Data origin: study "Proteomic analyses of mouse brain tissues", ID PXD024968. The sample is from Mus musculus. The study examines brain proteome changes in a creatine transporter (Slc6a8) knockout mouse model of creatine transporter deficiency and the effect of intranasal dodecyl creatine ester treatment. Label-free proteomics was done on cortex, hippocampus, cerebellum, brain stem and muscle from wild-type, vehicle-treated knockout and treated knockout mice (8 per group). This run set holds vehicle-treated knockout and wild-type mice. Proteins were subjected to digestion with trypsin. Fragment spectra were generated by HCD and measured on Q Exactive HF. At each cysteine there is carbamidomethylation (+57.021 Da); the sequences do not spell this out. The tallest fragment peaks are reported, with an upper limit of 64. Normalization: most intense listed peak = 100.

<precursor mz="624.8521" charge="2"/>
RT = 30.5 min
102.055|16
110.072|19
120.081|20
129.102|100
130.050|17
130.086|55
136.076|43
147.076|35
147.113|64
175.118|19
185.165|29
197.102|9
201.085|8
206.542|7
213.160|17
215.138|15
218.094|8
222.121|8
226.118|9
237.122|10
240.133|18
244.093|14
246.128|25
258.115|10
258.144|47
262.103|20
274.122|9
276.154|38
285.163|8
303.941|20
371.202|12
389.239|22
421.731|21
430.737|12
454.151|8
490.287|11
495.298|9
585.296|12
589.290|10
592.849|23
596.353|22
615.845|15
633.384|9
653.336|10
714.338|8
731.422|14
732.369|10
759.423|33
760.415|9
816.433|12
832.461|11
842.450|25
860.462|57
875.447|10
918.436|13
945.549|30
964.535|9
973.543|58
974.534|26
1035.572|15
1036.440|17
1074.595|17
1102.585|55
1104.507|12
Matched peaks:
imm E	102.055
y1-H2O	129.102
y1-NH3	130.086
imm Y	136.076
y1	147.113
b2-NH3	197.102
int(LT)	215.138
y2-H2O	258.144
y2	276.154
b3	285.163
b7-H2O²⁺	371.202
y3	389.239
b8-H2O²⁺	421.731
b8²⁺	430.737
y4	490.287
b5	495.298
b6	596.353
precursor-H2O²⁺	615.845
a7	731.422
b7	759.423
a8	832.461
b8-H2O	842.450
b8	860.462
a9	945.549
y8	964.535
b9	973.543
y9	1035.572
a10	1074.595
b10	1102.585
Rank 1: GRAPLTYTLEK (99%)
PTMs: none | Chemical formula: C56H93N15O17 | Monoisotopic mass: 1247.6874 Da | Precursor error: +1.8 ppm | Explained intensity: 62% | Cleavages seen: 8 of 10 | Protein match: Myomesin-3 (Myom3, A2ABU4) | Residues: 529-539 | Measured neutral mass: 1247.690 Da | Residues the ladder does not order: G1-R2, P4-L5